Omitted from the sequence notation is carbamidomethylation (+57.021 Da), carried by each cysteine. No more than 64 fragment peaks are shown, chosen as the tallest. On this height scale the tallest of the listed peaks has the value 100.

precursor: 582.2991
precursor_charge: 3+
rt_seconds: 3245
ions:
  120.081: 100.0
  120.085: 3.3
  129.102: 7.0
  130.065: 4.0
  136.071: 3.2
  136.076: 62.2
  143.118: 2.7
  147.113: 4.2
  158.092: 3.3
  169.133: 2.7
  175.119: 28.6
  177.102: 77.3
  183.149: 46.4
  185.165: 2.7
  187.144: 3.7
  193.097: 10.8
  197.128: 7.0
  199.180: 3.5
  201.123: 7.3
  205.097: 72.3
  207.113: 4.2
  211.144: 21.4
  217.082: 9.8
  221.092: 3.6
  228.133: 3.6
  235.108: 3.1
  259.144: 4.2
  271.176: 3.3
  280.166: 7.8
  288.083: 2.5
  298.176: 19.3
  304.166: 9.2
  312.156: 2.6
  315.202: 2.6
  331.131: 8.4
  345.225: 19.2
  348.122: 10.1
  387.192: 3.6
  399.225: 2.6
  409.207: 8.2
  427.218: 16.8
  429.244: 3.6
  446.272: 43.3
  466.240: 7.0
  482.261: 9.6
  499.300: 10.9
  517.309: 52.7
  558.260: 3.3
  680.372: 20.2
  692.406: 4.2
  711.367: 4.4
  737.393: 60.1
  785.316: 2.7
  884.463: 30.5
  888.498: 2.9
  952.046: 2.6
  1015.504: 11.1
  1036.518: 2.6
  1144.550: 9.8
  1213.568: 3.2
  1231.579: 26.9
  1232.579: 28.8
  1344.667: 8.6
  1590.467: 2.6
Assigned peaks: {"y_1": 175.119, "y_3": 345.225, "y_4": 446.272, "y_5": 517.309, "y_6": 680.372, "y_7": 737.393, "y_8": 884.463, "y_9": 1015.504, "y_10": 1144.550, "y_11": 1231.579, "y_12": 1344.667, "b_2": 205.097, "b_3": 304.166, "y_1-NH3": 158.092, "y_2-NH3": 271.176, "y_4-NH3": 429.244, "y_5-H2O": 499.300, "y_11-H2O": 1213.568, "a_2": 177.102, "internal-VP-CO": 169.133, "internal-PL-CO": 183.149, "internal-GY-CO": 193.097, "internal-VP": 197.128, "internal-LS": 201.123, "internal-YA-CO": 207.113, "internal-PL": 211.144, "internal-SE": 217.082, "internal-GY": 221.092, "internal-YA": 235.108, "internal-PLS-H2O": 280.166, "internal-PLS": 298.176, "internal-SEM": 348.122, "internal-PLSE": 427.218, "internal-PLSEM": 558.260, "imm. F": 120.081, "imm. Y": 136.076, "y_11 M+1": 1232.579}
Sequence: GFVPLSEMFGYATGLR - firm, 99%
Mods: none; Molecular formula: C81H121N19O22S; Monoisotopic mass: 1743.8654 Da; Mass error: +5.7 ppm; Intensity explained: 89%; Bond coverage: 13 of 15; Protein: Elongation factor G (fusA, A0A8D5A2A3); Residues: 642-657; Order not fixed by the main ion series: G1-F2, G14-L15

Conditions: Digested with trypsin. Precursors were fragmented using HCD; instrument: Q Exactive.